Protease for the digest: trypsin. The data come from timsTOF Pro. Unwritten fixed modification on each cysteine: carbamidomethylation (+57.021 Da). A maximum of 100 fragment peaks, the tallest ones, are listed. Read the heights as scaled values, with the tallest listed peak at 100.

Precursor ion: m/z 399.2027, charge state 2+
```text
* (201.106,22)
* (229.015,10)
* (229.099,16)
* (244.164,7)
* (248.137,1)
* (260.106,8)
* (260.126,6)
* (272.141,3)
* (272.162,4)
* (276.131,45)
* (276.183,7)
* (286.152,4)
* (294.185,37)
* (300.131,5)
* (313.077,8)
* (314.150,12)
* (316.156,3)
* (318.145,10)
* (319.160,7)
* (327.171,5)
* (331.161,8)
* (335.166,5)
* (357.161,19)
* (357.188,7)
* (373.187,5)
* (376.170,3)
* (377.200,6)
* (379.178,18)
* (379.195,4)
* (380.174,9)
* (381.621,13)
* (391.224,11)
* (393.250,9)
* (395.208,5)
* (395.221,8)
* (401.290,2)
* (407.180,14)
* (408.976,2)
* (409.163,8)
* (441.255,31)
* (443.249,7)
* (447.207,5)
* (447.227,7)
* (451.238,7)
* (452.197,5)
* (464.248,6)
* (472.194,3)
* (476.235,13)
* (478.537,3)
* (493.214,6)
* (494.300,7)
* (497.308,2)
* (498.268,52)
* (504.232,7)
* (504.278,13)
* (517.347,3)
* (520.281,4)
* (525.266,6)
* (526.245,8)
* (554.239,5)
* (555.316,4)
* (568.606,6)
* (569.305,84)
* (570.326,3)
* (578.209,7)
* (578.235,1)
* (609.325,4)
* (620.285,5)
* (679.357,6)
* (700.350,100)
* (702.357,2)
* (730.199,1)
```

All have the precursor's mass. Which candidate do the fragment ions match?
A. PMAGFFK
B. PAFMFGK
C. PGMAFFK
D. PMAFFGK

A = PMAGFFK.

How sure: 95%
Labelled peaks:
700.35 → y6
569.31 → y5
498.27 → y4
294.19 → y2
441.26 → y3
201.11 → a2
357.16 → b4
229.10 → b2
476.24 → a5
260.11 → internal MAG
504.23 → b5
272.14 → a3